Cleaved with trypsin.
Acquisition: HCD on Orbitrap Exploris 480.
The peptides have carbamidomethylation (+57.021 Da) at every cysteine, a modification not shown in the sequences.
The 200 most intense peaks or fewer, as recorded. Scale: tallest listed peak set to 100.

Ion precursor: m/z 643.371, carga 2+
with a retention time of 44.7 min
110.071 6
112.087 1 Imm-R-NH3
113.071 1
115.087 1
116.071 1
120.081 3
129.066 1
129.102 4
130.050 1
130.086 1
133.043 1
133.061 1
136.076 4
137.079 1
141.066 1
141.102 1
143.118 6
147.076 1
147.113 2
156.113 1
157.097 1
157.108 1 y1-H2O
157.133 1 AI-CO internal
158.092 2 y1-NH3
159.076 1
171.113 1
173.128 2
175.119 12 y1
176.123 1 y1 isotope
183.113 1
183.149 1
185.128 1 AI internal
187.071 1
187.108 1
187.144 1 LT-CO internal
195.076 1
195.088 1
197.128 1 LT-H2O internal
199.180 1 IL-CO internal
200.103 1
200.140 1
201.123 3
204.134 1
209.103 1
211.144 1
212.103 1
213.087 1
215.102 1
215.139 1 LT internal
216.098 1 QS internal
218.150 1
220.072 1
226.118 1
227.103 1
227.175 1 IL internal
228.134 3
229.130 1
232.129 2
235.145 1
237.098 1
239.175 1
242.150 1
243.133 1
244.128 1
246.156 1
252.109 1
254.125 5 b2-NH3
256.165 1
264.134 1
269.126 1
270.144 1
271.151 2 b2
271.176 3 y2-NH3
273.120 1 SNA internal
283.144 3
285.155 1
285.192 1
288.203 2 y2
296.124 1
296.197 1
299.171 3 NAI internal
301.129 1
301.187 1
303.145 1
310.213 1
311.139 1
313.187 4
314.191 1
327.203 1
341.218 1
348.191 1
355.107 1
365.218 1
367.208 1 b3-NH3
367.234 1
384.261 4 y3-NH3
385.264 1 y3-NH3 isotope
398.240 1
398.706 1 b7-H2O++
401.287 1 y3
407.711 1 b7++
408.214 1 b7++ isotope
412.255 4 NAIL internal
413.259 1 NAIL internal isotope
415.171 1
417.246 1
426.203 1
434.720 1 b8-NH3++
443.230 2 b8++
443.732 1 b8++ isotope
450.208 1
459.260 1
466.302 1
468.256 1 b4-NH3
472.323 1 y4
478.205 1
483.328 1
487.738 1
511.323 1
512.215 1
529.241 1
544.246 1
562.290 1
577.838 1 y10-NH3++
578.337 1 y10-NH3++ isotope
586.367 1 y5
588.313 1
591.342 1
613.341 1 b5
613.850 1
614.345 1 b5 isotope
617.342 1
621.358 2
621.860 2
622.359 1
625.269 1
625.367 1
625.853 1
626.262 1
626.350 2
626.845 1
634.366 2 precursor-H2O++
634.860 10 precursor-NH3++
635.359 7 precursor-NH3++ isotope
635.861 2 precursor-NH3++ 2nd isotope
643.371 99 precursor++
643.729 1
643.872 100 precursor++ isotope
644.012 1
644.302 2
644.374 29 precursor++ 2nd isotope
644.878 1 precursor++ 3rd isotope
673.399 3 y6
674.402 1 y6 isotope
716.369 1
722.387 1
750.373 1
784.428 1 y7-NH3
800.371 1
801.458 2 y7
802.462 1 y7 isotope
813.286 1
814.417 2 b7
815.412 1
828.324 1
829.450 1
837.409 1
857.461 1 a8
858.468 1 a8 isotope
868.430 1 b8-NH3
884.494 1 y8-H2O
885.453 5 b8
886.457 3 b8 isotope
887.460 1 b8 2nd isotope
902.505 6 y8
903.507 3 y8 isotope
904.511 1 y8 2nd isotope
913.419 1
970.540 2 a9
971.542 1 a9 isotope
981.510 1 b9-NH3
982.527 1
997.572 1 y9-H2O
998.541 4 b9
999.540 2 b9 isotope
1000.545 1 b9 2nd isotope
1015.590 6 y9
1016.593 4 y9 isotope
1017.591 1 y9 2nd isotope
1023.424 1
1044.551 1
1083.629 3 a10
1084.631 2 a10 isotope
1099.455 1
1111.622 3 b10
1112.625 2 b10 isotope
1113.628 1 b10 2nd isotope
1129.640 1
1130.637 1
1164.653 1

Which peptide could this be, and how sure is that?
{"NRLTQSNAILR": "99%"}

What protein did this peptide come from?
Glutathione S-transferase (GSTM3, Q2KIV8), residues 72 to 82.

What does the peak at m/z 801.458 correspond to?
At m/z 801.458 the ion is y7, which denotes the last 7 residues (QSNAILR), charge 1+.

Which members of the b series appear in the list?
b2, b5, b7, b8, b9 and b10.

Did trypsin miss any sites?
Total missed: 1 (after R2).